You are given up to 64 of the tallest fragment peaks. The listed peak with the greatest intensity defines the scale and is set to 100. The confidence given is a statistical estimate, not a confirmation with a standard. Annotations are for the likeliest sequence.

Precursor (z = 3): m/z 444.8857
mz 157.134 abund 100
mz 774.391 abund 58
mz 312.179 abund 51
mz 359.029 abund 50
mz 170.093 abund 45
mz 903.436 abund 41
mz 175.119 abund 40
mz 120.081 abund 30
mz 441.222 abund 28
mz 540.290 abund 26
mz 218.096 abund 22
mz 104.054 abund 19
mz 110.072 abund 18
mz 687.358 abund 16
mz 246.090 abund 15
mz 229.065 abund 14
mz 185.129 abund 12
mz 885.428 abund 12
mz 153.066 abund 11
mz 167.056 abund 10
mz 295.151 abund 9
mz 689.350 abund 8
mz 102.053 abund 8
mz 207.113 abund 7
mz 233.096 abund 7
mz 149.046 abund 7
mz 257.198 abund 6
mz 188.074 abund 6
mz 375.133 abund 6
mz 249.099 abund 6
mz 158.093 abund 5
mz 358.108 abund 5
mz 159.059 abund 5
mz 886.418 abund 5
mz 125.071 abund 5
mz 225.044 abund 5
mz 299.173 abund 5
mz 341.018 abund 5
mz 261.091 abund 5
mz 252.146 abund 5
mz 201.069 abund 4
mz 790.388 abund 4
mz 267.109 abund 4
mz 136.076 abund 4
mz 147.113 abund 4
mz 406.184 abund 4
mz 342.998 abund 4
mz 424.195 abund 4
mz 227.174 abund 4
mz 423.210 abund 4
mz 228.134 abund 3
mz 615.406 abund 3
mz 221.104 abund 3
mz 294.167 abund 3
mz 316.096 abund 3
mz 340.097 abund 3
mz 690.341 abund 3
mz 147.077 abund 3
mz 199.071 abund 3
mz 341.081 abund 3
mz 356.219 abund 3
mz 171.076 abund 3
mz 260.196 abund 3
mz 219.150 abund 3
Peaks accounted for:
175.119 y1
312.179 y2
441.222 y3
540.290 y4
687.358 y5
774.391 y6
903.436 y7
185.129 b2
299.173 b3
158.093 y1-NH3
294.167 y2-H2O
295.151 y2-NH3
423.210 y3-H2O
424.195 y3-NH3
885.428 y7-H2O
157.134 a2
218.096 internal-NM-CO
228.134 internal-IN
233.096 internal-ME-CO
246.090 internal-NM
249.099 internal-EH-H2O
261.091 internal-ME
267.109 internal-EH
375.133 internal-NME
104.054 immonium M
110.072 immonium H
120.081 immonium F
Assignment: AINMESFVEHR, probability 99%
Precursor mass error: +4.5 ppm
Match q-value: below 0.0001
Neutral mass: 1331.635 Da
Order not shown by the fragments: A1-I2

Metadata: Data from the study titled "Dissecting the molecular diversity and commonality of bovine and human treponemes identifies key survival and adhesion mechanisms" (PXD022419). The protease here was trypsin. Recorded on Q Exactive.